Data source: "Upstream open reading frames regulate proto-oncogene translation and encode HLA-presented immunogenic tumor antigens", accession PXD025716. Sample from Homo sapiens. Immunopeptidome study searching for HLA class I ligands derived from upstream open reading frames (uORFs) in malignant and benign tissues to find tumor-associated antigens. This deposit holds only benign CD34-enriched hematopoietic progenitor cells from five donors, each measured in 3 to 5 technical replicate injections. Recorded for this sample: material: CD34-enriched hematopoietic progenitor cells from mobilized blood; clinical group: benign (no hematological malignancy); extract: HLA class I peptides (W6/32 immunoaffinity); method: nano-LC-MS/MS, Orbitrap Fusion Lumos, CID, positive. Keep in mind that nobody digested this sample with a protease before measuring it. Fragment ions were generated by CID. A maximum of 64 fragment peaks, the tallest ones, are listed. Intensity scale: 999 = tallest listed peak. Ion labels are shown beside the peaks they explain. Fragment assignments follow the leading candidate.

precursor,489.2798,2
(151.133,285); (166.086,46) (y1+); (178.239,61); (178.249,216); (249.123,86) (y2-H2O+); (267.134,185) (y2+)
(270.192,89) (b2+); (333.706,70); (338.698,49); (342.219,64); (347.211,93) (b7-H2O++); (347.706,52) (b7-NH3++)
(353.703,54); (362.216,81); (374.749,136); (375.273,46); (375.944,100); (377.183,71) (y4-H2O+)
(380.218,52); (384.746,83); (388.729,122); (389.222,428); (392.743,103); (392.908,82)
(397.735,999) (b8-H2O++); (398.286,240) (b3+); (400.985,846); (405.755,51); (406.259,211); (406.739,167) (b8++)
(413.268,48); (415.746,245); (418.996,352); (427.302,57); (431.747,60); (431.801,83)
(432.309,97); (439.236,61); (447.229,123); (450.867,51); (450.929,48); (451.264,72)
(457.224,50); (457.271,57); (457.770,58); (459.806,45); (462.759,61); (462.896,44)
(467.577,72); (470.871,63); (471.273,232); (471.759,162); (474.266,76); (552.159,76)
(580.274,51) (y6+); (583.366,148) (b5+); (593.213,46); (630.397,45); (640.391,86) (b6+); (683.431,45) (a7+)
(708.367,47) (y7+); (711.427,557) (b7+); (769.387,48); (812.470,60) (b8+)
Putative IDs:
#1 RLKGQGATF (99%)
Chemical formula: C43H72N14O12; Calculated monoisotopic mass: 976.5454 Da; Mass error: -0.4 ppm; Share of listed intensity explained: 35%; Taxon: Homo sapiens; Order not fixed by the main ion series: R1-L2, G4-Q5